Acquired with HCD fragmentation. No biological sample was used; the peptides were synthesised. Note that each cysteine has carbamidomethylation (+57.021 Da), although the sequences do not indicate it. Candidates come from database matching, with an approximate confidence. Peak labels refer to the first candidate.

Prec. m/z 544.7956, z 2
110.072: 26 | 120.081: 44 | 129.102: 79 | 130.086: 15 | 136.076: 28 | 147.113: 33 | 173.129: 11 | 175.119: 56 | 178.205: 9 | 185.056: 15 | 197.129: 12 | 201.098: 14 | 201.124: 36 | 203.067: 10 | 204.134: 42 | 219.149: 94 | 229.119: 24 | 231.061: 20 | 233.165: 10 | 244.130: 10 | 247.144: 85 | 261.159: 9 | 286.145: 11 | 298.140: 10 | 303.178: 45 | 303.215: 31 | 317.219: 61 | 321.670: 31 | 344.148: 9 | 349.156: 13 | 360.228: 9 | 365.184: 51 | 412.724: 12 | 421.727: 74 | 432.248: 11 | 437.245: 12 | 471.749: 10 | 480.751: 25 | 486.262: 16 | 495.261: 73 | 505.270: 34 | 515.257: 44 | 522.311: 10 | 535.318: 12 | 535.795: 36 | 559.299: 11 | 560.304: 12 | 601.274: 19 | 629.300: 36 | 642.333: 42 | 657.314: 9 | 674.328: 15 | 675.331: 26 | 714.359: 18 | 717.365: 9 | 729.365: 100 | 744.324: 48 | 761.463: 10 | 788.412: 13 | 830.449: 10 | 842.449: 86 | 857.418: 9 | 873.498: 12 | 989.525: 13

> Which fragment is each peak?
110.072: Imm-H
120.081: Imm-F
129.102: y1-H2O
130.086: y1-NH3
147.113: y1
173.129: internal-LS-CO
185.056: internal-SD-H2O
201.124: internal-LS
203.067: internal-SD
219.149: a2
233.165: internal-FL-CO
247.144: b2
261.159: internal-FL
303.215: y2
321.670: y5 2+
360.228: b3
365.184: y6 2+
412.724: y7-H2O 2+
421.727: y7 2+
486.262: y8-H2O 2+
495.261: y8 2+
505.270: y4
535.795: precursor-H2O 2+
642.333: y5
729.365: y6
842.449: y7
989.525: y8

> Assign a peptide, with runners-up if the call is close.
1. VFLSHSDRK [0.99]

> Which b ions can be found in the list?
b2 and b3.

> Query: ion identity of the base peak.
The identity of the m/z 729.365 peak is y6: the last 6 residues (SHSDRK), charge 1+.

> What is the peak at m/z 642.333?
That's y5 at m/z 642.333, in other words the last 5 residues (HSDRK), charge 1+.